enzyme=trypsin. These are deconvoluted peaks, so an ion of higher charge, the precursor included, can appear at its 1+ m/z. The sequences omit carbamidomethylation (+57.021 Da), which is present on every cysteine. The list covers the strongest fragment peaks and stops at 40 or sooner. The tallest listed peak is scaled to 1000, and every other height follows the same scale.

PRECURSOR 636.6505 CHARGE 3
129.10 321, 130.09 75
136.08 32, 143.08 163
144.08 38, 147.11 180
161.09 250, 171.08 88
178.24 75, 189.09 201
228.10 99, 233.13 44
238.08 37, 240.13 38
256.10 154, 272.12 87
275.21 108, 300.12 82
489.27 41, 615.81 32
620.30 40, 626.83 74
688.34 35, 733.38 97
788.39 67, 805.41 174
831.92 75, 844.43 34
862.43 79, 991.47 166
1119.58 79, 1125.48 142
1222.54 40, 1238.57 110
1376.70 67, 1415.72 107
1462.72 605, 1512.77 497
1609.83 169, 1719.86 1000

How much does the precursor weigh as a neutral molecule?
The expression (m/z − 1.00728) × 3 evaluates to 1906.930 Da.

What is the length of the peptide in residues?
18 amino acid residues.

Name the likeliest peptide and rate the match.
STGSLSGAQKEELMDQVK, probability 0.99

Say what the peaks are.
147.11 is y(1); 489.27 is y(4); 620.30 is y(5); 733.38 is y(6); 862.43 is y(7); 991.47 is y(8); 1119.58 is y(9); 688.34 is y(12)++; 1462.72 is y(13); 788.39 is y(14)++; 831.92 is y(15)++; 1719.86 is y(16); 189.09 is b(2); 129.10 is y(1)-H2O; 130.09 is y(1)-NH3; 844.43 is y(7)-H2O; 615.81 is y(10)-NH3++; 171.08 is b(2)-H2O; 228.10 is b(3)-H2O; 161.09 is a(2)

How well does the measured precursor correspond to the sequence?
Computed m/z 636.6508, giving -0.5 ppm error.

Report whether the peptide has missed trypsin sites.
1 missed, following K10.